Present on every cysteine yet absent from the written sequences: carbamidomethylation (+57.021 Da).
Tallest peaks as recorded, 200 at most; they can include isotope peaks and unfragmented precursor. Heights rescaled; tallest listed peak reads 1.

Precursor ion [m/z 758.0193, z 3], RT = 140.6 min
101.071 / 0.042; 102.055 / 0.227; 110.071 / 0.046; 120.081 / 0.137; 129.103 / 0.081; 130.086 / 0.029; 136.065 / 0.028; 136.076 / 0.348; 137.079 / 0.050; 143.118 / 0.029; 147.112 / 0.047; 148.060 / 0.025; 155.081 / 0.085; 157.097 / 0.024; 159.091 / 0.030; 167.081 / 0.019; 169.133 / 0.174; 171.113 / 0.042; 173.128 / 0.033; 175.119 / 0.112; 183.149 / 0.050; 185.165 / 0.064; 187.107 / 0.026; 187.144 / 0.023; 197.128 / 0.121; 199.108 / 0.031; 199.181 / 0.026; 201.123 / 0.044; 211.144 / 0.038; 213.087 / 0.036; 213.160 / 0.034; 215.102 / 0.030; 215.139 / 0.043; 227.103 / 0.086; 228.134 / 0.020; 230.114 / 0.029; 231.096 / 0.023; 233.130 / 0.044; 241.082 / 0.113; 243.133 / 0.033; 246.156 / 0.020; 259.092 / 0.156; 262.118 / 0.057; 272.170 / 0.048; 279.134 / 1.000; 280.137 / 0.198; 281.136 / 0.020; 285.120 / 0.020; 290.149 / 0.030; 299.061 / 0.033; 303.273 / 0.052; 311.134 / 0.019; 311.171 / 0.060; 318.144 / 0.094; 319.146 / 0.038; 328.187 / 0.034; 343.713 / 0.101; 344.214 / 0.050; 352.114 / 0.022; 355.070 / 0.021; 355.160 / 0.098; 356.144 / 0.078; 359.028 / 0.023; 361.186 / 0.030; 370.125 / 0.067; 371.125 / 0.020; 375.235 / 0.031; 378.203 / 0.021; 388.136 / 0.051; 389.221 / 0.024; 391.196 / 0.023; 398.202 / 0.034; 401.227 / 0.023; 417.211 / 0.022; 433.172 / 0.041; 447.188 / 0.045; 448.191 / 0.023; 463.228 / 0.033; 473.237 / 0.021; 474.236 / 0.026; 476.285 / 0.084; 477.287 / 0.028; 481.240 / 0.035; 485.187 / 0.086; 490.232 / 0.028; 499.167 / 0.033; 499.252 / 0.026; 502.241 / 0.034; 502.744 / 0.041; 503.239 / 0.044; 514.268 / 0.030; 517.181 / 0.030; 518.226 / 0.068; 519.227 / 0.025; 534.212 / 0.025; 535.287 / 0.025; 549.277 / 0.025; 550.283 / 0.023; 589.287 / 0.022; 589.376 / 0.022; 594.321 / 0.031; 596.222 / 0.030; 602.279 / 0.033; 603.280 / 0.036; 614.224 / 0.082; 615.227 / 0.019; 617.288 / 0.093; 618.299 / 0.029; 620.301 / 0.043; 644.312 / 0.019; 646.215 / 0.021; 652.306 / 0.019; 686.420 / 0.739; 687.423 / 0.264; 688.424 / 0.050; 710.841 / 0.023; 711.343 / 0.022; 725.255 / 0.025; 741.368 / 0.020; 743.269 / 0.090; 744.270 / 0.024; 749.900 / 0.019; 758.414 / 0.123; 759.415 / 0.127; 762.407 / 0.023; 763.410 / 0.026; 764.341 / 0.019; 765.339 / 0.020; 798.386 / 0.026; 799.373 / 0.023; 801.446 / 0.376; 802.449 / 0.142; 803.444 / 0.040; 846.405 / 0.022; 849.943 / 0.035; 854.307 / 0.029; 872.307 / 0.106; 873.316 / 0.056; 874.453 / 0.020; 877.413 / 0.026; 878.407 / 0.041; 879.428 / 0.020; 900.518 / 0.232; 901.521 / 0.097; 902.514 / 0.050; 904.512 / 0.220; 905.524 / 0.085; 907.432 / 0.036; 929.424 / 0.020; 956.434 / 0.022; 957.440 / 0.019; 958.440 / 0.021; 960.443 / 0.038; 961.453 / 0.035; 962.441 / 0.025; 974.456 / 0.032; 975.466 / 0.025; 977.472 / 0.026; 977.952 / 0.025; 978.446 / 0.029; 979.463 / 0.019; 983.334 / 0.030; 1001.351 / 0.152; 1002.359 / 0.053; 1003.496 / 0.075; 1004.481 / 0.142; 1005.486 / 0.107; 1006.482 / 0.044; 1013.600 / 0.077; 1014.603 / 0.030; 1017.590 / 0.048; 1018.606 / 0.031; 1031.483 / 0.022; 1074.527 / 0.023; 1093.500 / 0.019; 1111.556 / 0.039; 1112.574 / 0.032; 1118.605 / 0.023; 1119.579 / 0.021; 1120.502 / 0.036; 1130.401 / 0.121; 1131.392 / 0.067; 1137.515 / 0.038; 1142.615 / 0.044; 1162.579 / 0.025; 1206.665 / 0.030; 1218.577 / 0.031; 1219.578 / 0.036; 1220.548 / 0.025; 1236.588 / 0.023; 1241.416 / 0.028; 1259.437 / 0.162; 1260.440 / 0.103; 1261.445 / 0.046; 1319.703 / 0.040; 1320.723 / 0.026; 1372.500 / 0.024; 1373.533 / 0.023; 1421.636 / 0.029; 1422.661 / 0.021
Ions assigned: {"175.119": "y1", "375.235": "y3", "476.285": "y4", "686.420": "y6", "343.713": "y6^2+", "801.446": "y7", "401.227": "y7^2+", "900.518": "y8", "1013.600": "y9", "227.103": "b2", "356.144": "b3", "485.187": "b4", "614.224": "b5", "743.269": "b6", "872.307": "b7", "1001.351": "b8", "1130.401": "b9", "1259.437": "b10", "596.222": "b5-H2O", "725.255": "b6-H2O", "854.307": "b7-H2O", "983.334": "b8-H2O", "1241.416": "b10-H2O", "199.108": "a2", "328.187": "LVD internal", "370.125": "EEE-H2O internal", "388.136": "EEE internal", "517.181": "EEEE internal", "102.055": "imm E", "344.214": "y6^2+ 13C", "371.125": "EEE-H2O internal 13C", "477.287": "y4 13C", "615.227": "b5 13C", "687.423": "y6 13C", "688.424": "y6 13C2", "744.270": "b6 13C", "802.449": "y7 13C", "873.316": "b7 13C", "901.521": "y8 13C", "1002.359": "b8 13C", "1014.603": "y9 13C", "1260.440": "b10 13C", "1261.445": "b10 13C2"}
Best hit: PEEEEEEEEELVDPLTTVR [near certain]
Modifications: none; Calculated mass: 2271.0278 Da; Precursor error: +3.6 ppm; Intensity explained: 36%; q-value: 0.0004; Neutral mass: 2271.036 Da; Order not fixed by the main ion series: P1-E2, P14-L15, T17-V18

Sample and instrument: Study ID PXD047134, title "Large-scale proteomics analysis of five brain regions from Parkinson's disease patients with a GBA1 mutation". The sample was taken from Homo sapiens. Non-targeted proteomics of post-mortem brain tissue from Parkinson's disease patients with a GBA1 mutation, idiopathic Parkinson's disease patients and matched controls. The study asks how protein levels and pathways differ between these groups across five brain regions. Conditions of this sample: material: brain tissue; clinical group: control. The enzyme used for digestion was trypsin. Precursors were fragmented using HCD; instrument: Q Exactive HF.